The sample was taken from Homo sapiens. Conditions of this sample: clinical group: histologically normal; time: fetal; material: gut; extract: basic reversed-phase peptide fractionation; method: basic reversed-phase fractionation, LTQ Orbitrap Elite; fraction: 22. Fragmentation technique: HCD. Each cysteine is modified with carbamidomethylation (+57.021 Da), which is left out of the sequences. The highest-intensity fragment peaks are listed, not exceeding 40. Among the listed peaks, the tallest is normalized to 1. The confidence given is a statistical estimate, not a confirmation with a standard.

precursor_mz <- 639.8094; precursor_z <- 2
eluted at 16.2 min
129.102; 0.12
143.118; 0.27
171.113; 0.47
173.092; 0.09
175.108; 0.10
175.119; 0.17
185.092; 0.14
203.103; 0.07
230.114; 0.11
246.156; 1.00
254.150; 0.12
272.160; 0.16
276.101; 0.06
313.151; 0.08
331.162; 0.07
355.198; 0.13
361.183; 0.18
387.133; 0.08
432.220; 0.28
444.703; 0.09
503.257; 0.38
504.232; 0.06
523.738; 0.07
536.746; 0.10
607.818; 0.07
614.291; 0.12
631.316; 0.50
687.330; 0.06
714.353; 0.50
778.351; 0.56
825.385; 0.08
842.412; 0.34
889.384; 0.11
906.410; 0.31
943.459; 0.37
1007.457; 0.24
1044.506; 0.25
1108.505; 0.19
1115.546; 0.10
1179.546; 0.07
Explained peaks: 175.119 = y1 +R | 246.156 = y2 +A | 361.183 = y3 +D | 432.220 = y4 +A | 503.257 = y5 +A | 631.316 = y6 +Q | 778.351 = y7 +M[Oxidation] | 906.410 = y8 +Q | 1007.457 = y9 +T | 504.232 = y9^2+ | 1108.505 = y10 +T | 1179.546 = y11 +A | 171.113 = b2 +VA | 272.160 = b3 +T | 614.291 = y6-NH3 | 714.353 = y7-CH4SO | 842.412 = y8-CH4SO | 889.384 = y8-NH3 | 444.703 = y8-H2O^2+ | 943.459 = y9-CH4SO | 1044.506 = y10-CH4SO | 1115.546 = y11-CH4SO | 254.150 = b3-H2O | 355.198 = b4-H2O | 143.118 = a2 | 173.092 = internal AT | 175.108 = internal TT-CO | 185.092 = internal TT-H2O | 203.103 = internal TT | 230.114 = internal TQ | 276.101 = internal QM[Oxidation] | 313.151 = internal TTQ-H2O | 331.162 = internal TTQ
Assignment: VATTQM[Oxidation]QAADAR
Assignment confidence: very strong, 99%
Backbone bonds with an ion: 11 of 11; Stretches of unproven order: none